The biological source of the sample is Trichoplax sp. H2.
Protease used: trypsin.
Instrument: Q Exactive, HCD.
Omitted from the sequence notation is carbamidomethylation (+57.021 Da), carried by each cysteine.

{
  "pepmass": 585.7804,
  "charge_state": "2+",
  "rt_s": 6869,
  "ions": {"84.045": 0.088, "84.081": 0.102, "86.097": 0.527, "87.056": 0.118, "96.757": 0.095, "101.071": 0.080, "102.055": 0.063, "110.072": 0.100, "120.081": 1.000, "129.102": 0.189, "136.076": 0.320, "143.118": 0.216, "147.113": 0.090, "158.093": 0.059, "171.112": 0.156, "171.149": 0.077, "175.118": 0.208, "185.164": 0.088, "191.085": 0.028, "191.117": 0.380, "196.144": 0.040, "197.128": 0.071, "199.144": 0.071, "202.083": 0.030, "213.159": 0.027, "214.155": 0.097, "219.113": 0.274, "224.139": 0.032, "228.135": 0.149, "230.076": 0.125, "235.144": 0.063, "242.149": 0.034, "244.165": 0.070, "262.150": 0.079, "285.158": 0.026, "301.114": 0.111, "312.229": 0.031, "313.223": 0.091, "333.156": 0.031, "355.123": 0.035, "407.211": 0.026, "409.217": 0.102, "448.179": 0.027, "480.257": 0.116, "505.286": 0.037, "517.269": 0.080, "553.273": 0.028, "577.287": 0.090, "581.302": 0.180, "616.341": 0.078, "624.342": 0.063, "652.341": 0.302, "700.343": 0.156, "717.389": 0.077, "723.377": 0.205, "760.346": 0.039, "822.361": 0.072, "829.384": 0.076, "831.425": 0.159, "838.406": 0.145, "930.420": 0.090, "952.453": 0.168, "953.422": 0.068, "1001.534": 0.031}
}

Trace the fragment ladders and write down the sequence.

The precursor at m/z 585.7804, charge 2+, has a neutral mass of 1169.546 Da.

y-ion series, C-terminus onward, starting at 19.018 (water plus a proton):
y1 175.118: +156.100 = R
y2 262.150: +87.032 = S
y3 409.217: +147.067 = F
y4 480.257: +71.040 = A
y5 581.302: +101.045 = T
y6 652.341: +71.039 = A
y7 723.377: +71.036 = A
y8 838.406: +115.029 = D
y9 952.453: +114.047 = N
Gap between the last y ion and the whole peptide (MH+): 218.10 = a gap that may be A + F (this step gives no order)

b series (read from the N-terminus; start 1.007, a proton):
b2 219.113: +218.106 = a gap that may be A + F (this step gives no order)
b3 333.156: +114.043 = N
b4 448.179: +115.023 = D

So far the sequence reads [218.106]NDAATAFSR, with masses in place of the unread parts.

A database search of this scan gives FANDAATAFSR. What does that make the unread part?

Gap 218.106 -> FA (218.106)
The whole peptide comes to 1169.547 Da, against 1169.546 measured.

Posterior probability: 99%
Assigned peaks:
120.08  Imm-F
191.12  a2
652.34  y6
219.11  b2
175.12  y1
723.38  y7
581.30  y5
952.45  y9
838.41  y8
230.08  int ND
87.06  Imm-N
480.26  y4
301.11  int AND
409.22  y3
262.15  y2
158.09  y1-NH3
333.16  b3
202.08  int ND-CO
448.18  b4
Further peaks fit a co-eluting peptide: VAGINTVGVGER (2+), giving b2 171.11, b3 228.14, y5 517.27, y6 616.34, y7 717.39, y8 831.43, y10 1001.53